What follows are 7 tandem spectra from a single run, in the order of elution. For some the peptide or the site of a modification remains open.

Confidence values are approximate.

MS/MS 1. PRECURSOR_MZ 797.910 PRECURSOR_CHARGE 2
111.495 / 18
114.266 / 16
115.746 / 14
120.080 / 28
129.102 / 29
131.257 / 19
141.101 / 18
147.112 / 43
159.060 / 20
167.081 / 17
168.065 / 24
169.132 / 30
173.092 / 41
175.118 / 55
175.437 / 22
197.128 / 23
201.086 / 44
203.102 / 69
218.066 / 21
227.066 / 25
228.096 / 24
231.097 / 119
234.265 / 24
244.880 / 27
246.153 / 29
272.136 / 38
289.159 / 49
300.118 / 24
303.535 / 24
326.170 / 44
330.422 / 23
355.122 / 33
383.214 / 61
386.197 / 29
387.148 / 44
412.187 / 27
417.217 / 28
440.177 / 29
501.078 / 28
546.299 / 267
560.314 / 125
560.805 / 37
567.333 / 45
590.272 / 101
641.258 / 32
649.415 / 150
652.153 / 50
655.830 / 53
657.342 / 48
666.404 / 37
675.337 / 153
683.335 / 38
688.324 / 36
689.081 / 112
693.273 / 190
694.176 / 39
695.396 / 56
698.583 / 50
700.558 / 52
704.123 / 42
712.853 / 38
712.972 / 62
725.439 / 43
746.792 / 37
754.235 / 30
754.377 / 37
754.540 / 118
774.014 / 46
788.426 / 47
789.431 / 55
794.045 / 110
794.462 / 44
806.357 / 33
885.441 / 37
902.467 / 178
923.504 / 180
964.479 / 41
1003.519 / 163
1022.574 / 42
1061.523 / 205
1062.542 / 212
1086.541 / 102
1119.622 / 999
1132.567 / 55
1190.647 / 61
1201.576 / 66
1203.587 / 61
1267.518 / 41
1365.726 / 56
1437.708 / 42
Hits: {"TESSAPVEVQAIHAR": "75%", "another sequence or form": "25%"}
Fragment matches:
175.118  y1
246.153  y2
383.214  y3
567.333  y5
695.396  y6
794.462  y7
923.504  y8
1022.574  y9
1119.622  y10
560.314  y10²⁺
1190.647  y11
231.097  b2
675.337  b13²⁺
300.118  b3-H2O
387.148  b4-H2O
203.102  a2
326.170  int PVE

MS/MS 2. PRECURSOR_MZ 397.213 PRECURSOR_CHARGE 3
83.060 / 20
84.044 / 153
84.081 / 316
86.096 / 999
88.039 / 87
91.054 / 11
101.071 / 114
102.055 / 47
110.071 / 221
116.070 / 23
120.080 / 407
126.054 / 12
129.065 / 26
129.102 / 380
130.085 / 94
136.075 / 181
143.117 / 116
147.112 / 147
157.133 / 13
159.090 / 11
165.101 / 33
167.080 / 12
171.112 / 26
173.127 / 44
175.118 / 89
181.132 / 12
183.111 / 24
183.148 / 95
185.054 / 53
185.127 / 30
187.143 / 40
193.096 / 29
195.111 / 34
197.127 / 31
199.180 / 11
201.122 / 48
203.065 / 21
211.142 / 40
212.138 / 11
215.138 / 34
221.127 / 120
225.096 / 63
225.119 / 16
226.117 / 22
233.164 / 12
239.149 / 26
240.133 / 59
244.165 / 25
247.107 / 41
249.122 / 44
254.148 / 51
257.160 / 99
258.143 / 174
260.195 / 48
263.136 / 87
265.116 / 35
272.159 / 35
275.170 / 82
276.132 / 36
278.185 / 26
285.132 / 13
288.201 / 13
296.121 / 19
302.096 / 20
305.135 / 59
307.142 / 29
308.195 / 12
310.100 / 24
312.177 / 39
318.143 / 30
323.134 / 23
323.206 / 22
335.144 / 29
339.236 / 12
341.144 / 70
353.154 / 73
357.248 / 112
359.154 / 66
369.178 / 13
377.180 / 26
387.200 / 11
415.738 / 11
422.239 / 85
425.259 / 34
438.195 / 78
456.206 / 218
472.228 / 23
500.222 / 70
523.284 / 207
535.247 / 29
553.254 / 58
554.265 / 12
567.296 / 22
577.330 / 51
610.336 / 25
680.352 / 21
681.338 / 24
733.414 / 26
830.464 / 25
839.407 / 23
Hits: {"DDKPPITFQK at M+1": "99%"}
Bond coverage: 7 of 9 | From protein: TAGLN (MEDL_63466, A0A8S3V391) | Species: Mytilus edulis
Fragment matches:
147.112  y1
275.170  y2
422.239  y3
523.284  y4
733.414  y6
830.464  y7
415.738  y7²⁺
359.154  b3
456.206  b4
553.254  b5
129.102  y1-H2O
130.085  y1-NH3
257.160  y2-H2O
258.143  y2-NH3
341.144  b3-H2O
438.195  b4-H2O
535.247  b5-H2O
88.039  a1
203.065  a2
183.148  int PI-CO
187.143  int IT-CO
195.111  int PP
197.127  int IT-H2O
211.142  int PI
215.138  int IT
221.127  int TF-CO
249.122  int TF
276.132  int FQ
308.195  int PPI
323.206  int KPP
377.180  int TFQ
84.044  imm(Q-NH3)
84.081  imm(K-NH3)
86.096  imm(L/I)
101.071  imm(Q)
120.080  imm(F)

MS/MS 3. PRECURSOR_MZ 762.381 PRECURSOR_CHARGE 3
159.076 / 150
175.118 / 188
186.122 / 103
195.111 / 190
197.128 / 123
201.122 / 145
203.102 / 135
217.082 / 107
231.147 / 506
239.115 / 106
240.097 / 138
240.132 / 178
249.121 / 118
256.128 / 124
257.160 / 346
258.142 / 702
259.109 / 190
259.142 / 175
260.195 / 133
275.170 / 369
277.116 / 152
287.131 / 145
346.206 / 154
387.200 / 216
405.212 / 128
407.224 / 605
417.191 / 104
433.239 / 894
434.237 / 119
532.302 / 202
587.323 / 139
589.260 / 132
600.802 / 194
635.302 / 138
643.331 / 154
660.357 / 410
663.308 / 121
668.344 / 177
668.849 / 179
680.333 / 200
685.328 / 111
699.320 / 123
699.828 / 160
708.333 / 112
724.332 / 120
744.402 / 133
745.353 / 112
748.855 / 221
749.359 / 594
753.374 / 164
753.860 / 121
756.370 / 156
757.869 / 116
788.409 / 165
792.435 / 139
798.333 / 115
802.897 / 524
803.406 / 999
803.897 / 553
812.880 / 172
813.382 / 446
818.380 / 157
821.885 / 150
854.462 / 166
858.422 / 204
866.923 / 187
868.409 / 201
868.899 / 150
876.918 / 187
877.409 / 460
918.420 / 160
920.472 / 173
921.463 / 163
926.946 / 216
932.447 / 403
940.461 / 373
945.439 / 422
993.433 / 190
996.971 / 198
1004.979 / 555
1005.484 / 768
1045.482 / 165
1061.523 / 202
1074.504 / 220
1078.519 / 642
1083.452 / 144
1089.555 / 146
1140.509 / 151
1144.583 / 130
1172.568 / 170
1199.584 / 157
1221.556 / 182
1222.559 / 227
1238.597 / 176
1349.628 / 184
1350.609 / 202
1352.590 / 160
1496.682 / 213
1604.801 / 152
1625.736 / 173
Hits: {"KFEFQPYRGDEVQQVSAQK at M+1": "99%"}
Bond coverage: 13 of 18 | From protein: SRGAP (MEDL_34424, A0A8S3SW40) | Species: Mytilus edulis
Fragment matches:
275.170  y2
346.206  y3
433.239  y4
532.302  y5
660.357  y6
788.409  y7
1604.801  y14
802.897  y14²⁺
866.923  y15²⁺
1004.979  y17²⁺
1078.519  y18²⁺
405.212  b3
680.333  b5
940.461  b7
699.320  b11²⁺
1496.682  b12
748.855  b12²⁺
812.880  b13²⁺
876.918  b14²⁺
1005.484  b17²⁺
257.160  y2-H2O
258.142  y2-NH3
643.331  y6-NH3
745.353  y13-H2O²⁺
858.422  y15-NH3²⁺
259.142  b2-NH3
387.200  b3-H2O
663.308  b5-NH3
803.897  b13-H2O²⁺
868.409  b14-NH3²⁺
996.971  b17-NH3²⁺
756.370  precursor-NH3³⁺
287.131  int SAQ
749.359  b12²⁺ 13C
803.406  y14²⁺ 13C
813.382  b13²⁺ 13C

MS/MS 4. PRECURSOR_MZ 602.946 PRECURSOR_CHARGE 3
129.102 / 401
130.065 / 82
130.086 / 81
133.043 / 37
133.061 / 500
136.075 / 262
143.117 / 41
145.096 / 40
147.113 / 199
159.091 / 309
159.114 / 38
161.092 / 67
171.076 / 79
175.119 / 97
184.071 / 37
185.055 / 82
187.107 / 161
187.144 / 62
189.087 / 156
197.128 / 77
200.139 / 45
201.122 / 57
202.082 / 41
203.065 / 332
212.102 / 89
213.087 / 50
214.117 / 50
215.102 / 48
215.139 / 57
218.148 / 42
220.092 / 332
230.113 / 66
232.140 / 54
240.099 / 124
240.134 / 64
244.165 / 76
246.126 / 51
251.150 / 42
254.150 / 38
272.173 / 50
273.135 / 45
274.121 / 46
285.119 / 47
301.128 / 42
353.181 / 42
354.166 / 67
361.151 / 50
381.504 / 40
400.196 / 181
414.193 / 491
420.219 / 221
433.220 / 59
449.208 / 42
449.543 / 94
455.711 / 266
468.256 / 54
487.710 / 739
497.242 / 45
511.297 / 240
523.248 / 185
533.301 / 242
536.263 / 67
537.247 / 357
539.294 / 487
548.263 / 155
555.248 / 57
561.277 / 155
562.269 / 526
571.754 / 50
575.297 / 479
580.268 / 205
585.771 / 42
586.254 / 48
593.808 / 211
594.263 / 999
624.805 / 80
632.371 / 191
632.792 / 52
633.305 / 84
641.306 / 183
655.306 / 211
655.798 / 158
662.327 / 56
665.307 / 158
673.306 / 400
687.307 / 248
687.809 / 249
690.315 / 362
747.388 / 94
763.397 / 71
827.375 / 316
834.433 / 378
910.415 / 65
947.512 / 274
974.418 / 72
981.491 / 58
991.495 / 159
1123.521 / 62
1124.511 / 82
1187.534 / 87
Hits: {"RFEQEHM(+15.99)VNWITSN": "99%"}
Bond coverage: 10 of 13 | From protein: ATP synthase subunit b (MEDL_26226, A0A8S3S1F7) | Species: Mytilus edulis | Specificity: one end was not made by the enzyme
Fragment matches:
133.061  y1
220.092  y2
687.809  y11²⁺
433.220  b3
561.277  b4
690.315  b5
827.375  b6
414.193  b6²⁺
974.418  b7
487.710  b7²⁺
537.247  b8²⁺
1187.534  b9
594.263  b9²⁺
687.307  b10²⁺
202.082  y2-H2O
203.065  y2-NH3
910.415  b7-CH4SO
1123.521  b9-CH4SO
662.327  a5
361.151  int M(+15.99)VN
400.196  int VNW
159.091  imm(W)

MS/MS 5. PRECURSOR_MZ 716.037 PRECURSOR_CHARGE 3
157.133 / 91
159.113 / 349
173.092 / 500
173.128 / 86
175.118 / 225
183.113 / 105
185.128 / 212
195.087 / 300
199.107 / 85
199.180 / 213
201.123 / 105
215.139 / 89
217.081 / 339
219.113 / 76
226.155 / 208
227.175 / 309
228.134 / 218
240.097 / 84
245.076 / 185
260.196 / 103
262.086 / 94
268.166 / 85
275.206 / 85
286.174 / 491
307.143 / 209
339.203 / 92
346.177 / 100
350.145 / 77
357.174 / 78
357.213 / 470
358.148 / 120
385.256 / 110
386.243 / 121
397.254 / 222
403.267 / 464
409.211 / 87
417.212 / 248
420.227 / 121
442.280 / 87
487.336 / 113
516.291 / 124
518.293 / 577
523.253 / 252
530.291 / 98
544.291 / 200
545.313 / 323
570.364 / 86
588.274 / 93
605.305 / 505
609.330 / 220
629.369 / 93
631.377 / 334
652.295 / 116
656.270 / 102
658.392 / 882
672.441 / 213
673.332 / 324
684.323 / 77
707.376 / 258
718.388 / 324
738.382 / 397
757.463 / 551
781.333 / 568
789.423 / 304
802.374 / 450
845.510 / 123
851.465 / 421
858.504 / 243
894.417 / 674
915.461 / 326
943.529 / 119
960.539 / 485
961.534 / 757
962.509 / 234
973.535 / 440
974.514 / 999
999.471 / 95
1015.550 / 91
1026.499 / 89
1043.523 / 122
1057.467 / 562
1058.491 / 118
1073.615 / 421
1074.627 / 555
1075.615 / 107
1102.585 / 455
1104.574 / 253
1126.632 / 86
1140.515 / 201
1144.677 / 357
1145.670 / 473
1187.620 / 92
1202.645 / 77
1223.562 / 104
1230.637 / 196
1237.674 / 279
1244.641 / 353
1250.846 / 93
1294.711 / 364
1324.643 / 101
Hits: {"KPTFALVTDEQLEEM(+15.99)HLK at M+1": "99%"}
Bond coverage: 13 of 17 | From protein: MRPS22 (MEDL_27296, A0A8S3S8V3) | Species: Mytilus edulis
Fragment matches:
260.196  y2
397.254  y3
544.291  y4
673.332  y5
802.374  y6
915.461  y7
1043.523  y8
226.155  b2
545.313  b5
658.392  b6
757.463  b7
858.504  b8
973.535  b9
1102.585  b10
1230.637  b11
738.382  y6-CH4SO
851.465  y7-CH4SO
1026.499  y8-NH3
1324.643  y11-CH4SO
1202.645  a11
346.177  int PTF
417.212  int PTFA
629.369  int PTFALV

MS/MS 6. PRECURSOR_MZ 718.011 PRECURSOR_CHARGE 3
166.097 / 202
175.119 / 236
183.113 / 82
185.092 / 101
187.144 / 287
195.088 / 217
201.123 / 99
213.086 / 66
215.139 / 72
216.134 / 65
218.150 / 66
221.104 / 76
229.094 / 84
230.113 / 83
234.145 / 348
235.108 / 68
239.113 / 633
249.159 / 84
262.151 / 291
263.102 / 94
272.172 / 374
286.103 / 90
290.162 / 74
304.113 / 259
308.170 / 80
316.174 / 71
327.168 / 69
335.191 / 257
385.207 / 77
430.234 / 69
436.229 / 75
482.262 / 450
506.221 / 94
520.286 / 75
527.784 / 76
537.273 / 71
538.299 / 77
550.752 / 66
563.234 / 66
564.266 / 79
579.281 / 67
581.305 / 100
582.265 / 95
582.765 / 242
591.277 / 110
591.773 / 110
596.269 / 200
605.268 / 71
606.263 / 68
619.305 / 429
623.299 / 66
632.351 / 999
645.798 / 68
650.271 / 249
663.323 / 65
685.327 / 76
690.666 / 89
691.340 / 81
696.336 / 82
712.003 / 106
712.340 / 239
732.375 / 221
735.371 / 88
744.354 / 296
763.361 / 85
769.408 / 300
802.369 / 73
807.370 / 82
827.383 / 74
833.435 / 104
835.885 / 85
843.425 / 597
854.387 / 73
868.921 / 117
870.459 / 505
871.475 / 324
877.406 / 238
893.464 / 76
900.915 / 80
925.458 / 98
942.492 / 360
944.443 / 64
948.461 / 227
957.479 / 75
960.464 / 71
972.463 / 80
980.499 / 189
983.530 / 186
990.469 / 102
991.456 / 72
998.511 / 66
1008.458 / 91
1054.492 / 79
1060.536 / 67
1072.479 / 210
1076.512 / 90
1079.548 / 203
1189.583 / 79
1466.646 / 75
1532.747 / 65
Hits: {"HTISVM(+15.99)EGSNHVVFDFTSK at M+1": "99%"}
Bond coverage: 10 of 18
Fragment matches:
234.145  y2
335.191  y3
482.262  y4
744.354  y6
843.425  y7
942.492  y8
1079.548  y9
807.370  y14²⁺
239.113  b2
538.299  b5
685.327  b6
1072.479  b10
605.268  b11²⁺
216.134  y2-H2O
579.281  y5-H2O
925.458  y8-NH3
221.104  b2-H2O
520.286  b5-H2O
596.269  b11-H2O²⁺
645.798  b12-H2O²⁺
712.003  precursor-NH3³⁺
712.340  precursor-NH3³⁺ 13C

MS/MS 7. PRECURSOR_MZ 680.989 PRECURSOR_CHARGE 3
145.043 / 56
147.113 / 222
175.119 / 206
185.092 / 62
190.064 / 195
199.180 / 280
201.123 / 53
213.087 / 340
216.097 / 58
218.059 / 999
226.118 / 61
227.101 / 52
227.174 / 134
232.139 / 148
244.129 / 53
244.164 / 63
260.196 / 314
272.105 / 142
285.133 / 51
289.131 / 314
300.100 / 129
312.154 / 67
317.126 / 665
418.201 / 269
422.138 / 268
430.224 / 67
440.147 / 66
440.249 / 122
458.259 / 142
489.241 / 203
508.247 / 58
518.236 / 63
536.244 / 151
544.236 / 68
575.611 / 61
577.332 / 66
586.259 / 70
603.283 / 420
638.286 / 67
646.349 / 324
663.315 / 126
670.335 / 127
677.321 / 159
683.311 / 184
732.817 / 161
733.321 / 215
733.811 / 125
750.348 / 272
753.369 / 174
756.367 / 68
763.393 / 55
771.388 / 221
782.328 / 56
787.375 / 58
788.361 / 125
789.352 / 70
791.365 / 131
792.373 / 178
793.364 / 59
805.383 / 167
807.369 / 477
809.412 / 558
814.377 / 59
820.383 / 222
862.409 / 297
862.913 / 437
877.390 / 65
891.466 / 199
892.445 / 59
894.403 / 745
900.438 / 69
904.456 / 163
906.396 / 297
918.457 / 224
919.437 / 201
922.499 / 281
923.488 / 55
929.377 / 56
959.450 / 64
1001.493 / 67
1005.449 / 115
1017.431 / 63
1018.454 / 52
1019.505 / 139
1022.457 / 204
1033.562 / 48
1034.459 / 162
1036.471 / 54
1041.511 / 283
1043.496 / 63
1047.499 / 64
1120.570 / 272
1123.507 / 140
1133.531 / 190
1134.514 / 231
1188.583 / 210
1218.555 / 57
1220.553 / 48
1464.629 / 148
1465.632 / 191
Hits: {"C(+57.02)GVPDVSHFHVQGNMDIK at M+1": "99%"}
Bond coverage: 11 of 17
Fragment matches:
147.113  y1
260.196  y2
677.321  y6
805.383  y7
904.456  y8
1041.511  y9
1188.583  y10
663.315  y11²⁺
756.367  y13²⁺
862.409  y15²⁺
218.059  b2
317.126  b3
489.241  y4-NH3
603.283  y5-NH3
787.375  y7-H2O
788.361  y7-NH3
190.064  a2
289.131  a3
312.154  int VPD
536.244  int PDVSH
683.311  int PDVSHF
862.913  y15²⁺ 13C

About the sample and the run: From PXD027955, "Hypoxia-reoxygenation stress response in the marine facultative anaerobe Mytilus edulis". The sample under study is from Mytilus edulis. Experimental condition: material: digestive gland mitochondria; extract: phosphoprotein enrichment; treatment: normoxic control. Protease for the digest: trypsin. Instrument used: Q Exactive.